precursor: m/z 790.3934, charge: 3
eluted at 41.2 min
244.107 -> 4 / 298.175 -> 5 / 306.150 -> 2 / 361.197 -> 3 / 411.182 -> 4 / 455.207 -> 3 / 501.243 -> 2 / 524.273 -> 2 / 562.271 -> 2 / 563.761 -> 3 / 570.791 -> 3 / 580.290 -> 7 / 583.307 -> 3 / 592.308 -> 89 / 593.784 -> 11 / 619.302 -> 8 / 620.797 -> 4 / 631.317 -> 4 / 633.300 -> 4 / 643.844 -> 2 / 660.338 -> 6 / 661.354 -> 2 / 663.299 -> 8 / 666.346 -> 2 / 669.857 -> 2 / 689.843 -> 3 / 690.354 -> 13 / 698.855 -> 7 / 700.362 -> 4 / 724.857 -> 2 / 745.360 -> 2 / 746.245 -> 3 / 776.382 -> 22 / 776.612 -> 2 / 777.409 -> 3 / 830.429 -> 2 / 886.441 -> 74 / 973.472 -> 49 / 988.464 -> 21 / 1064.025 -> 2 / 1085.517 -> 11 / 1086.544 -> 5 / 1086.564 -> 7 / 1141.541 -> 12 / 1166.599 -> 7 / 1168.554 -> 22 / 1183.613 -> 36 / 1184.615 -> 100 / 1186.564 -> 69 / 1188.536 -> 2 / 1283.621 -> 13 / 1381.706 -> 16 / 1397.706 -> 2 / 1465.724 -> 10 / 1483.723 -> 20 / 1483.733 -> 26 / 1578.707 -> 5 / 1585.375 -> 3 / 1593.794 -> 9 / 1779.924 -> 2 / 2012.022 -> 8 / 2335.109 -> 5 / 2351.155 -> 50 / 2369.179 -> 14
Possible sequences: {"GWNPHALPDPTPLSPEGLEWR": 0.99}
Modified residues: none; Monoisotopic mass: 2368.1600 Da; Bond coverage: 13 of 20; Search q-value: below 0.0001; Source protein: TetR-family transcriptional regulator (CCNA_03296, A0A0H3CCR9); Position in protein: 209-229; Residues whose order the peaks leave open: G1-W2, H5-A6, P8-D9, P15-E16, G17-E19, W20-R21
Identified fragments: y10²⁺ at 592.31; y7 at 886.44; b11 at 1186.56; y8 at 973.47; y10 at 1183.61; b14 at 1483.73; b11-H2O at 1168.55; b7 at 776.38; b9 at 988.46; y12 at 1381.71; prec at 2369.18; b12 at 1283.62; b11²⁺ at 593.78; b10 at 1085.52; b14-H2O at 1465.72; y14 at 1593.79; b6 at 663.30; y18 at 2012.02; y9 at 1086.56; b13²⁺ at 698.86; y5 at 660.34; internal-PLS at 298.18; internal-PHALPD at 631.32; b2 at 244.11; b12-H2O²⁺ at 633.30; y2 at 361.20; y10-H2O²⁺ at 583.31; b13-H2O²⁺ at 689.84; b4 at 455.21; internal-PLSPE at 524.27

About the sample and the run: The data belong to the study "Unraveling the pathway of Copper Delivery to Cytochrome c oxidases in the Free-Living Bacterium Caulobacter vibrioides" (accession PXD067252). organism=Caulobacter vibrioides NA1000. Conditions of this sample: strain: NA1000; material: whole cells. Protease: trypsin. The mass spectrometer used for acquisition was timsTOF Pro.